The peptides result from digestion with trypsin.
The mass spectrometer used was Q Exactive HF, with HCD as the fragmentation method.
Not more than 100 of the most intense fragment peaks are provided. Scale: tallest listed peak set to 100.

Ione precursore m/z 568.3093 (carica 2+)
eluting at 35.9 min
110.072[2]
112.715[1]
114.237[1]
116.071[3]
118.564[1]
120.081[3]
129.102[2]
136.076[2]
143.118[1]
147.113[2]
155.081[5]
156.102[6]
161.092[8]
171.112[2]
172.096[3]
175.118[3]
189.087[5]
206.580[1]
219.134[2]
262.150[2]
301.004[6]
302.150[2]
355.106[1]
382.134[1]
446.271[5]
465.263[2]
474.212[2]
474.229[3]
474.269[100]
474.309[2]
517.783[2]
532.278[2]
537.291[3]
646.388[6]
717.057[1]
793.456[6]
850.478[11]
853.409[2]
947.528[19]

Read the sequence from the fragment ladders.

Precursor record: m/z 568.3093 | charge 2+ | neutral mass 1134.604 Da.

y series (read from the C-terminus; start 19.018, water plus a proton):
y1 175.118: +156.100 = R
y2 262.150: +87.032 = S
y4 446.271: +184.121 = tentatively A + L/I, order unknown
y? 646.388: +200.117 = tentatively L/I + S, or T + V, order unknown
y? 793.456: +147.068 = F
y? 850.478: +57.022 = G
y? 947.528: +97.050 = P
Step from the final y ion to the whole peptide (MH+): 188.08 = tentatively S + T, order unknown

These singly charged ions give only part of the sequence: [gap 188.08]PGF[gap 200.117][gap 184.121]SR.

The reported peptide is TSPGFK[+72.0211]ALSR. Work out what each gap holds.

Gap 188.08 -> TS (188.080)
Gap 200.117 -> K[+72.0211] (200.116)
Gap 184.121 -> AL (184.121)
Whole peptide: calculated 1134.603 Da, measured 1134.604.

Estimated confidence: 0.90
Identified fragments: F immonium 120.081, int PG 155.081, a2 161.092, y1 175.118, b2 189.087, y2 262.150, int PGF 302.150, y4 446.271, y8-18^2 465.263, y8^2 474.269, y9^2 517.783, y5 646.388, y6 793.456, y7 850.478, y8 947.528